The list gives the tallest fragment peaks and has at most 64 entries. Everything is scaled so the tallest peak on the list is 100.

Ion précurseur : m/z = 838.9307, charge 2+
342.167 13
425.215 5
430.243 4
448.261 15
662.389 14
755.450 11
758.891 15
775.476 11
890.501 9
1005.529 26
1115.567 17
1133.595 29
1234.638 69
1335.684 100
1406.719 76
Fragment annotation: y(3) +W[Oxidation]VK at 448.261, y(5) +LT at 662.389, y(6) +L at 775.476, y(7) +D at 890.501, y(8) +D at 1005.529, y(9) +Q at 1133.595, y(10) +T at 1234.638, y(11) +T at 1335.684, y(12) +A at 1406.719, y(9)-18 at 1115.567, y(13)-18^2+ at 758.891, b(5)-18 at 425.215
Best match: AAQATTQDDLLTW[Oxidation]VK - favoured
Measured neutral mass: 1675.847 Da

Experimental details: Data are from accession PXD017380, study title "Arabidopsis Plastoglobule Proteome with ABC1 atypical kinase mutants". The sample material stems from Arabidopsis thaliana. Sample details: strain: Col-0; time: 2.5 weeks growth; medium: soil, 16 hour photoperiod. Enzymatic digestion was performed using trypsin. Measured on Q Exactive.